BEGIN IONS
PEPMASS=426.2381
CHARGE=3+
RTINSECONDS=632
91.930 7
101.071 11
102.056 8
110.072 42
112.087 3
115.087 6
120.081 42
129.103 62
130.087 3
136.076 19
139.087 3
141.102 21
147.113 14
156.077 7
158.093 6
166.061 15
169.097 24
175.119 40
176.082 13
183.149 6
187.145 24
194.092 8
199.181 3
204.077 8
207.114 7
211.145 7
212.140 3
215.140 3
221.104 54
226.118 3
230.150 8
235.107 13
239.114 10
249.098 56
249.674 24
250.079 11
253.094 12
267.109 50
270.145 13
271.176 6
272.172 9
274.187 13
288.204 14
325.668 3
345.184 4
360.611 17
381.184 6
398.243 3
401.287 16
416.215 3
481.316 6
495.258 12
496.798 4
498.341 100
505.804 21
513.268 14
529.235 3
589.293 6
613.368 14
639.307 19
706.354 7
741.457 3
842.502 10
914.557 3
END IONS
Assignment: EHPATKDPLLR
Certainty: 0.99
Modified residues: none
Elemental formula: C56H93N17O17
Error: -0.8 ppm
Matched intensity: 55%
Cleavages seen: 7 of 10
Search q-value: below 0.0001
Protein: Protein tweety homolog 3 (Ttyh3, Q6P5F7)
Position in protein: 335-345
Residues whose order the peaks leave open: E1-H2, P3-T5
Annotated peaks: a1 = 102.056; Imm-H = 110.072; Imm-R-NH3 = 112.087; internal PA-CO = 141.102; y1-NH3 = 158.093; internal PA = 169.097; y1 = 175.119; internal PL-CO = 183.149; internal PL = 211.145; internal TK-H2O = 212.140; internal TK = 230.150; a2 = 239.114; b2-H2O = 249.098; y4^2 = 249.674; b2 = 267.109; internal PAT = 270.145; y2-NH3 = 271.176; y2 = 288.204; b7-H2O^2 = 381.184; internal PATK = 398.243; y3 = 401.287; internal ATKD = 416.215; y4-NH3 = 481.316; b9^2 = 495.258; y9-H2O^2 = 496.798; y4 = 498.341; y9^2 = 505.804; internal PATKD = 513.268; y5 = 613.368; y6 = 741.457

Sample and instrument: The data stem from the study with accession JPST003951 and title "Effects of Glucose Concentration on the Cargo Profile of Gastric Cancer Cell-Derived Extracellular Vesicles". Sampled organism(s): Mus musculus. Recorded for this sample: strain: GAN-KP gastric cancer cells; material: extracellular vesicles from conditioned medium. Digestion was done with trypsin. Which instrument? Q Exactive.